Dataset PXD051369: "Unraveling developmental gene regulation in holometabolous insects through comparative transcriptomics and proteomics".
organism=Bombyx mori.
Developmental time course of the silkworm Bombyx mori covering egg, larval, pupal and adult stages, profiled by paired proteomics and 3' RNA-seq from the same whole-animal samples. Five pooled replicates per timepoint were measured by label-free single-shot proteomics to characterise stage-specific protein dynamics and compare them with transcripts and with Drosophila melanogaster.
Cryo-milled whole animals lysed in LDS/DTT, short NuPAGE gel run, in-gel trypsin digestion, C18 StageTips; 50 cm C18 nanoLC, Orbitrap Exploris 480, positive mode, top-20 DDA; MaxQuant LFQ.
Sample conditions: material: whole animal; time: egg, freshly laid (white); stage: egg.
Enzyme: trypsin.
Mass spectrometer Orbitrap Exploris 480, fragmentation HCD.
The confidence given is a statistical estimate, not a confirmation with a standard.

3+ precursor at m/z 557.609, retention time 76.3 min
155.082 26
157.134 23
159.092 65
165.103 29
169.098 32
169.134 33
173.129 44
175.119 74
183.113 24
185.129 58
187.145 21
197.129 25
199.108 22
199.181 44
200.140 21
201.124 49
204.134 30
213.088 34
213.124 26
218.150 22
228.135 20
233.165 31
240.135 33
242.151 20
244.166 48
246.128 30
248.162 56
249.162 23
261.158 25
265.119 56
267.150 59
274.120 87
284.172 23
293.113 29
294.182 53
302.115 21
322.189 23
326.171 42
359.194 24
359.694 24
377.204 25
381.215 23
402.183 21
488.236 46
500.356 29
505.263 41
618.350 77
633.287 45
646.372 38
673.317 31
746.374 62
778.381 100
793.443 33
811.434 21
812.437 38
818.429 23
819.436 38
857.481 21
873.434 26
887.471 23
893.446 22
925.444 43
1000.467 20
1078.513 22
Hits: {"YEKPDIFC[Carbamidomethyl]LQETK": 0.99}
Modified residues: carbamidomethylation on C8
Chemical formula: C75H115N17O24S
Calculated mass: 1669.8022 Da
Bonds covered: 8 of 12
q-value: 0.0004
Protein match: DNA-(apurinic or apyrimidinic site) endonuclease (101739740, A0A8R1WKP2)
Stretches of unproven order: Y1-E2, K3-D5, T12-K13
Annotation: 248.162 is y2 +TK, 377.204 is y3 +E, 505.263 is y4 +Q, 618.350 is y5 +L, 778.381 is y6 +C[Carbamidomethyl], 925.444 is y7 +F, 293.113 is b2 +YE, 633.287 is b5 +KPD, 746.374 is b6 +I, 893.446 is b7 +F, 359.194 is y3-H2O, 488.236 is y4-NH3, 265.119 is a2, 326.171 is PDI internal, 402.183 is C[Carbamidomethyl]LQ internal